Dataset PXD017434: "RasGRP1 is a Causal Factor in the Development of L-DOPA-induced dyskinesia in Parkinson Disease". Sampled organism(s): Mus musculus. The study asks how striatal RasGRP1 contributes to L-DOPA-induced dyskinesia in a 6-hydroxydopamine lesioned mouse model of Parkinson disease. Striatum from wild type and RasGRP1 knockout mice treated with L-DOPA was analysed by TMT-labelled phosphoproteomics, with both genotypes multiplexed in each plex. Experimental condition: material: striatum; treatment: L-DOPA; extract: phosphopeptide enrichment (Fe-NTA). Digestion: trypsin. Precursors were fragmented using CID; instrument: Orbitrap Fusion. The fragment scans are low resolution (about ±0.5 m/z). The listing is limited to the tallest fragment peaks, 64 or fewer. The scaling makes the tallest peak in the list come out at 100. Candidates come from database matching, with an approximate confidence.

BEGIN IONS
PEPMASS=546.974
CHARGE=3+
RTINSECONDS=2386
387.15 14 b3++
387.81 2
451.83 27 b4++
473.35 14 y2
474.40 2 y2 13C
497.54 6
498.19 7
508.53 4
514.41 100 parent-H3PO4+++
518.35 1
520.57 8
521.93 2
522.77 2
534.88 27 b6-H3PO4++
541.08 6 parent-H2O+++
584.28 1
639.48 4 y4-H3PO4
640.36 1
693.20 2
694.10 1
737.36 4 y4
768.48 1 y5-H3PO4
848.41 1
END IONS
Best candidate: (+229.16)-AK(+229.16)DEPS(+79.97)PK(+229.16) (almost certain, 99%)
Monoisotopic mass: 1637.8998 Da
Explained intensity: 84%
Bonds covered: 3 of 7
Precursor neutral mass: 1637.900 Da